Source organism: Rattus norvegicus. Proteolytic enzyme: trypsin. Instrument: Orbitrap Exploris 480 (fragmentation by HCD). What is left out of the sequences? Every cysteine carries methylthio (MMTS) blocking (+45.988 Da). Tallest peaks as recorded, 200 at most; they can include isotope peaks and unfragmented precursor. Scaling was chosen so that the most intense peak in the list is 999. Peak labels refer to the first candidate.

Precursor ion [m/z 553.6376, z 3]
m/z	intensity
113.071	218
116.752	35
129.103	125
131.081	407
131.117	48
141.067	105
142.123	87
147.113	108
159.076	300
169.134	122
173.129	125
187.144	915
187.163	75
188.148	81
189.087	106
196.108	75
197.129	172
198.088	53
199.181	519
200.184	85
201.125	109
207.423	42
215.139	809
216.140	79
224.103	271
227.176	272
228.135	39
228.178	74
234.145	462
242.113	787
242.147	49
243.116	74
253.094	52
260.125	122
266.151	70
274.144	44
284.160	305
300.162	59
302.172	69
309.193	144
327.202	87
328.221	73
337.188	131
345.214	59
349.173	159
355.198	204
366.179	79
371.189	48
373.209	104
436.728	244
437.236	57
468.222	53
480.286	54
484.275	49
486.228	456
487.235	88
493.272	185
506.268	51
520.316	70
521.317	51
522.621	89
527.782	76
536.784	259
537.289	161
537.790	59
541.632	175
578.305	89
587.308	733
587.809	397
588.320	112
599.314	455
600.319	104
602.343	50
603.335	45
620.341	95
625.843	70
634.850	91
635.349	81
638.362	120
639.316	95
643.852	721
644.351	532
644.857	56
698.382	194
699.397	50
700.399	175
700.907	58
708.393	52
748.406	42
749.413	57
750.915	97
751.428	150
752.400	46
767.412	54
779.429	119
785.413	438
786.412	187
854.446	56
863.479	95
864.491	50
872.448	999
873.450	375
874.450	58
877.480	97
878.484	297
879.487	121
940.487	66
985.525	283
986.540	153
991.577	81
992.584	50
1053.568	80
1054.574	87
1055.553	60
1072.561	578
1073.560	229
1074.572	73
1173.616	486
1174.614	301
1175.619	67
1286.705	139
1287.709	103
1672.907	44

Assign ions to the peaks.
147.113: y1 +K, 234.145: y2 +S, 349.173: y3 +D, 486.228: y4 +H, 599.314: y5 +L, 300.162: y5++, 698.382: y6 +V, 785.413: y7 +S, 872.448: y8 +S, 436.728: y8++, 985.525: y9 +L, 493.272: y9++, 1072.561: y10 +S, 536.784: y10++, 1173.616: y11 +T, 587.308: y11++, 1286.705: y12 +I, 643.852: y12++, 700.399: y13++ +I, 750.915: y14++ +T, 159.076: b2 +GT, 260.125: b3 +T, 373.209: b4 +I, 129.103: y1-H2O, 468.222: y4-H2O, 767.412: y7-H2O, 854.446: y8-H2O, 1055.553: y10-NH3, 527.782: y10-H2O++, 578.305: y11-H2O++, 634.850: y12-H2O++, 141.067: b2-H2O, 242.113: b3-H2O, 355.198: b4-H2O, 131.081: a2, 345.214: a4, 173.129: int SL-CO, 187.144: int TI-CO, 189.087: int TS, 197.129: int TI-H2O, 199.181: int II-CO, 201.125: int SL, 215.139: int TI, 227.176: int II, 253.094: int HD, 284.160: int ITS-H2O, 302.172: int ITS, 328.221: int TII, 366.179: int LHD, 188.148: int TI-CO isotope, 200.184: int II-CO isotope, 216.140: int TI isotope, 228.178: int II isotope, 243.116: b3-H2O isotope, 487.235: y4 isotope, 537.289: y10++ isotope, 537.790: y10++ 2nd isotope, 587.809: y11++ isotope, 600.319: y5 isotope, 635.349: y12-H2O++ isotope, 644.351: y12++ isotope, 644.857: y12++ 2nd isotope, 700.907: y13++ isotope, 786.412: y7 isotope, 873.450: y8 isotope, 874.450: y8 2nd isotope, 1073.560: y10 isotope, 1074.572: y10 2nd isotope, 1174.614: y11 isotope, 1175.619: y11 2nd isotope, 1287.709: y12 isotope

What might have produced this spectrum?
GTTIITSLSSVLHDSK [high]

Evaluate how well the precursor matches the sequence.
Calculated m/z: 553.6368; error: +1.4 ppm.